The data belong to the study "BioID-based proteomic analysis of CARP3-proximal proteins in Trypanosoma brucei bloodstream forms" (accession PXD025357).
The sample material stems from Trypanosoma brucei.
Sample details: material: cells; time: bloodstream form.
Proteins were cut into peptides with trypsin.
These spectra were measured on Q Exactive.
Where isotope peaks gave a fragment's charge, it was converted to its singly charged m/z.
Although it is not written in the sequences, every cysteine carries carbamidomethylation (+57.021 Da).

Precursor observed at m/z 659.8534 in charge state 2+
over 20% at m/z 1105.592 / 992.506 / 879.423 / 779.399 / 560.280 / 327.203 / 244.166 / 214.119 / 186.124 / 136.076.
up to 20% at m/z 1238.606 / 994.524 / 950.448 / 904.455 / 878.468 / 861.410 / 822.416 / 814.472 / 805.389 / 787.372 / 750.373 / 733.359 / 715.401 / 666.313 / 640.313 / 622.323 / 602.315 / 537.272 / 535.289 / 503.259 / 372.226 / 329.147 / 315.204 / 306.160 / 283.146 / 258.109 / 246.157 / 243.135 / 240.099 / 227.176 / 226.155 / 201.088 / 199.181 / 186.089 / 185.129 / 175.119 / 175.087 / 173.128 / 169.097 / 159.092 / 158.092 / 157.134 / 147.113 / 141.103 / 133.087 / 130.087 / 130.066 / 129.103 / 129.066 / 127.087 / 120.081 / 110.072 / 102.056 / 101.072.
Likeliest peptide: NVIIEQSYGAPK
Estimated probability: 0.99
Precursor error: -0.5 ppm; Cleavages seen: 10 of 11; Taxon: Trypanosoma brucei; Residues whose order the peaks leave open: N1-V2
Peak labels:
  101.072 imm. Q
  102.056 imm. E
  129.066 int(GA)
  129.103 y1-H2O
  130.087 y1-NH3
  136.076 imm. Y
  141.103 int(AP-CO)
  147.113 y1
  169.097 int(AP)
  186.124 a2
  199.181 int(II-CO)
  214.119 b2
  226.155 y2-H2O
  227.176 int(II)
  240.099 int(EQ-H2O)
  243.135 int(IE)
  244.166 y2
  258.109 int(EQ)
  315.204 y3
  327.203 b3
  372.226 y4
  535.289 y5
  622.323 y6
  733.359 y7-NH3
  750.373 y7
  861.410 y8-H2O
  879.423 y8
  992.506 y9
  1105.592 y10